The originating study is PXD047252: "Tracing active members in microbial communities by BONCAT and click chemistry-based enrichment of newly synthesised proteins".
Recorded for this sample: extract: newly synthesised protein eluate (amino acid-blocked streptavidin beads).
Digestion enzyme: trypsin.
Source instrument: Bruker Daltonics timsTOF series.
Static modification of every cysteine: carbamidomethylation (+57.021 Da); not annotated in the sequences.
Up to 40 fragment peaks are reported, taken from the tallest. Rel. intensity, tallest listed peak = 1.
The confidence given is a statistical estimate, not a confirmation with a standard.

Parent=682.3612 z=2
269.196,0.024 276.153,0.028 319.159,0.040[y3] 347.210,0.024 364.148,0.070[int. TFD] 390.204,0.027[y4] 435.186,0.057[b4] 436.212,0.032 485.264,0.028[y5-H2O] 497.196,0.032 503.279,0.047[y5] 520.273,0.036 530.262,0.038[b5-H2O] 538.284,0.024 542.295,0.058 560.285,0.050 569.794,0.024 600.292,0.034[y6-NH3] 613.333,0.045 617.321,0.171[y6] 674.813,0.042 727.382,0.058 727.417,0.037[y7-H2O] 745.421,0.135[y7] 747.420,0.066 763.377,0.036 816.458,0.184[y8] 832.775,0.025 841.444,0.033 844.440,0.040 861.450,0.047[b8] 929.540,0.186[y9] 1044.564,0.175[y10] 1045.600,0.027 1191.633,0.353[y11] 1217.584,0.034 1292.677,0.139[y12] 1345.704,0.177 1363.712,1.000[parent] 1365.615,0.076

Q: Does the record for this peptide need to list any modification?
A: No modifications to list.

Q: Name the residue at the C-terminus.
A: Lysine, K.

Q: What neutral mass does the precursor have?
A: Neutral mass: 1362.708 Da; formula: (m/z − 1.00728) × 2.

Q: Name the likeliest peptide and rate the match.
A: ATFDLAKNLADGK - 99%